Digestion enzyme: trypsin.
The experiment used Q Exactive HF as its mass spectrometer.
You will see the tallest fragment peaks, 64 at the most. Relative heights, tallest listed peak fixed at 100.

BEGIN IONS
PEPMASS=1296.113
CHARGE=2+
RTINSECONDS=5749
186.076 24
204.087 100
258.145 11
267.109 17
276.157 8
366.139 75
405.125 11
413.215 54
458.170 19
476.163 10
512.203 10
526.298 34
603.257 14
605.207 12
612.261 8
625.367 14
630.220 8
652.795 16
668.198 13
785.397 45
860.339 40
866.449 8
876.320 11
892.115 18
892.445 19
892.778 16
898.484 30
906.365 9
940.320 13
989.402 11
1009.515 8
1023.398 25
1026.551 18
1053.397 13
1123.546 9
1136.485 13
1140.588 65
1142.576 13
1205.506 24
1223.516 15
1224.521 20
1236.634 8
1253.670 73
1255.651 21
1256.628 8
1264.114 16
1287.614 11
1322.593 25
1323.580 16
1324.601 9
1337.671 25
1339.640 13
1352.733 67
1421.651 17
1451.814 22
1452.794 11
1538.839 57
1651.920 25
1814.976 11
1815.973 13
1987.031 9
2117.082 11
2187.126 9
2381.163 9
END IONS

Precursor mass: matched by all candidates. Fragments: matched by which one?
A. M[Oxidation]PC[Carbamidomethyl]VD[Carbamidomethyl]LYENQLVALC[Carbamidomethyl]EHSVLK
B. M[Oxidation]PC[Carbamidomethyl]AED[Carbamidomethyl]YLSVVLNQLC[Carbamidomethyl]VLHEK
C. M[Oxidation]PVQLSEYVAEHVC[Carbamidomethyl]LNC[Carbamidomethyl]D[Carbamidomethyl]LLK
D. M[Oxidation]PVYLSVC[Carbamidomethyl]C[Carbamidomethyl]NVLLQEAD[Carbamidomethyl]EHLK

Answer: B

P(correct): 85%
Peak labels: {"y(2)-H2O": 258.145, "internal-HE": 267.109, "y(2)": 276.157, "b(3)": 405.125, "y(3)": 413.215, "internal-PC[Carbamidomethyl]AE": 458.170, "b(4)": 476.163, "y(4)": 526.298, "b(5)": 605.207, "y(5)": 625.367, "internal-PC[Carbamidomethyl]AED[Carbamidomethyl]": 630.220, "y(6)": 785.397, "b(7)-CH4SO": 876.320, "y(7)": 898.484, "b(7)": 940.320, "b(8)-CH4SO": 989.402, "y(8)-NH3": 1009.515, "y(8)": 1026.551, "b(8)": 1053.397, "y(9)-NH3": 1123.546, "y(9)": 1140.588, "y(10)-NH3": 1236.634, "y(10)": 1253.670, "precursor-CH4SO++": 1264.114, "precursor-NH3++": 1287.614, "y(11)": 1352.733, "y(12)": 1451.814, "y(13)": 1538.839, "y(14)": 1651.920, "y(15)": 1814.976, "y(15) iso1": 1815.973, "y(16)": 1987.031, "y(18)": 2187.126}